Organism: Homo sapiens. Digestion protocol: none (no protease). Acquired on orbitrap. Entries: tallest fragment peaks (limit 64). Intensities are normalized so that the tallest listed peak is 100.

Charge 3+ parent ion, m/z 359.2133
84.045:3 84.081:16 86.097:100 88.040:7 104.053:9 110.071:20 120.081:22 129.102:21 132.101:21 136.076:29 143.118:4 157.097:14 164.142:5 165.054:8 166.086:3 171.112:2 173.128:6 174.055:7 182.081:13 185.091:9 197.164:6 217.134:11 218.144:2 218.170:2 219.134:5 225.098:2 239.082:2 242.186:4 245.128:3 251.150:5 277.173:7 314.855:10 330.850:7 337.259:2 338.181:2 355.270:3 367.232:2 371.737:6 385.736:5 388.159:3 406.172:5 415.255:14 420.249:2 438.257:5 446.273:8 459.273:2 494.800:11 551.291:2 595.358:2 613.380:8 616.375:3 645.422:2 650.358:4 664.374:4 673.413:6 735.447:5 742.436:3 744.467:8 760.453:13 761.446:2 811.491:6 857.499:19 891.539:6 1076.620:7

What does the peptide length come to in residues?
The peptide has 9 residues.

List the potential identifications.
{"SPFKRQLSL": "secure"}

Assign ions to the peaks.
y1: 132.10
y2: 219.13
y5: 616.38
y6: 744.47
y7: 891.54
y7++: 446.27
y8++: 494.80
b2: 185.09
b7: 857.50
b7-H2O++: 420.25
a2: 157.10
PF-CO internal: 217.13
PF internal: 245.13
imm. Q-NH3: 84.05
imm. K-NH3: 84.08
imm. L/I: 86.10
imm. F: 120.08